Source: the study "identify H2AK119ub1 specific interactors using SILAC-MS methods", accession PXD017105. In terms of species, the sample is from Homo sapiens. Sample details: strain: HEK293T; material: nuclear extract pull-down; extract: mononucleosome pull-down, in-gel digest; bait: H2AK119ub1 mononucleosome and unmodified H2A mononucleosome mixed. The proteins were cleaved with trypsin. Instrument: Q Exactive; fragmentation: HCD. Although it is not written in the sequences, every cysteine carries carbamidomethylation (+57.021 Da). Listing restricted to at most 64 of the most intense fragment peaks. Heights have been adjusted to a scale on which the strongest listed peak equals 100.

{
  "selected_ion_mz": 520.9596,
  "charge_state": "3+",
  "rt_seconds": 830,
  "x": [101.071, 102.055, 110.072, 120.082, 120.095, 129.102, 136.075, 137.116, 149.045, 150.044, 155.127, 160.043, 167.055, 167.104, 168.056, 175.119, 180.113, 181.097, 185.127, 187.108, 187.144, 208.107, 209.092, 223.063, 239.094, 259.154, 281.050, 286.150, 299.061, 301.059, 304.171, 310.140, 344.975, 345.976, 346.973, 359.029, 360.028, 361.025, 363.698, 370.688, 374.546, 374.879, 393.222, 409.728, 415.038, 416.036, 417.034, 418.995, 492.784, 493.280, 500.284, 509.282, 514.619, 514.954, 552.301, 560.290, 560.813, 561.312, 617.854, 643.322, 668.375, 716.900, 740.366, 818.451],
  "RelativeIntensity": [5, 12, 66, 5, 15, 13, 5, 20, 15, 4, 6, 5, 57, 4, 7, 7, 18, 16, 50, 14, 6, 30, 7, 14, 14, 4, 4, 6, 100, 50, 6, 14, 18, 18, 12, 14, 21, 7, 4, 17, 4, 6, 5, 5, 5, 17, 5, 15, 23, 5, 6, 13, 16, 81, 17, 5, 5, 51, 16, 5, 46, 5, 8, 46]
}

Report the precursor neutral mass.
1559.857 Da, i.e. (m/z − 1.00728) × 3.

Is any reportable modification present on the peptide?
Yes, it is modified: a heavy SILAC label on R6 and a heavy SILAC label on R13.

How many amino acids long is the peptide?
Residue count: 13.

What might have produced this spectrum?
* QPTLHR(+10)PSIQAHR(+10) (confidence 99%)

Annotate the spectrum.
514.95 precursor-18(3+); 110.07 imm. H; 561.31 y9(2+); 185.13 y1; 818.45 y7; 668.38 y11(2+); 208.11 b2-18; 492.78 y8(2+); 552.30 y9-18(2+); 617.85 y10(2+); 310.14 b3-17; 209.09 b2-17; 716.90 y12(2+); 101.07 a1; 409.73 y7(2+); 393.22 y3; 363.70 b6-17(2+)

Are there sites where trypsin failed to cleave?
None.